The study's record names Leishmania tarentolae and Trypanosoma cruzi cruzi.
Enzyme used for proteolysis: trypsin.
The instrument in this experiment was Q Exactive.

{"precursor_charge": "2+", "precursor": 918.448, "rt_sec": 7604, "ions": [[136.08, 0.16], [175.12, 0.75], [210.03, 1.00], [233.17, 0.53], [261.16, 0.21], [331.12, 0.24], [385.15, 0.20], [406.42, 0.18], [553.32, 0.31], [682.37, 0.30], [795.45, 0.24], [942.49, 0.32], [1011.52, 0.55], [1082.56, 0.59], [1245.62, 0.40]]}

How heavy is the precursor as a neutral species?
1834.881 Da; that is (m/z − 1.00728) times 2.

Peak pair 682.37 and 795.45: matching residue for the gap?
The difference is 113.08, which corresponds to leucine or isoleucine (L/I), residue mass 113.08.

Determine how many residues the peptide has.
16 residues in total.

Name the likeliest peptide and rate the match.
LFSNEYASEIEGALHR, confident, 99%

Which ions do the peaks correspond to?
175.12: y1+, 1082.56: y10+, 1011.52: y9+, 233.17: a2+, 1245.62: y11+, 553.32: y5+, 682.37: y6+, 795.45: y7+, 331.12: internal SNE, 261.16: b2+, 136.08: imm(Y)

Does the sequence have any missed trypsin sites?
Count: 0.

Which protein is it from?
Uncharacterized protein (LtaPh_2706400, A0A640KK59, Leishmania tarentolae), residues 530 to 545.

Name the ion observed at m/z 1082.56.
That's y10+ at m/z 1082.56, in other words the last 10 residues (ASEIEGALHR), charge 1+.